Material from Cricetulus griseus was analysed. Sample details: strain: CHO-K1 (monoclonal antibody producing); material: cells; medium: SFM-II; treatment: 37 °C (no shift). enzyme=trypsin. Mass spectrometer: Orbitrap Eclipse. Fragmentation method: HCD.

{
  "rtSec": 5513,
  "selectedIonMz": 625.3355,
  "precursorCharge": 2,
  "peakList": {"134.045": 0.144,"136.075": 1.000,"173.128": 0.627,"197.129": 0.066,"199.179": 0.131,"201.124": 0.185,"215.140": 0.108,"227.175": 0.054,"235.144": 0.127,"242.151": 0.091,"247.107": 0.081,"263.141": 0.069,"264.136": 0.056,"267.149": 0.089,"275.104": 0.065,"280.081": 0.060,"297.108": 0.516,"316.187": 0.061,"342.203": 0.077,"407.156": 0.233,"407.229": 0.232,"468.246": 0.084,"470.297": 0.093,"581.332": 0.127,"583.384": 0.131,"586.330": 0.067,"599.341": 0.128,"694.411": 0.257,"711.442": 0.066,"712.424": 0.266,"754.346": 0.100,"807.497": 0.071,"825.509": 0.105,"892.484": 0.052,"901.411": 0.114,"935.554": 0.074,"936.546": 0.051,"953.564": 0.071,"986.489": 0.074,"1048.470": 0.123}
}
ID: EIKDILIQYD (almost certain, 99%)
Elemental formula: C57H92N12O19
Calculated mass: 1248.6602 Da
Mass error: -3.0 ppm
Matched intensity: 60%
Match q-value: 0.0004
Measured neutral mass: 1248.656 Da
Order taken from the database: E1-I5
Peaks accounted for: {"y(1)": 134.05, "imm Y": 136.08, "internal-IL-28": 199.18, "a(2)": 215.14, "internal-IL": 227.18, "internal-IQ": 242.15, "y(2)": 297.11, "internal-DIL": 342.20, "y(3)-18": 407.16, "b(4)-18": 468.25, "internal-IKDI": 470.30, "b(5)-18": 581.33, "b(5)": 599.34, "b(6)-18": 694.41, "b(6)": 712.42, "b(7)-18": 807.50, "b(7)": 825.51, "b(8)-18": 935.55, "b(8)-17": 936.55, "b(8)": 953.56}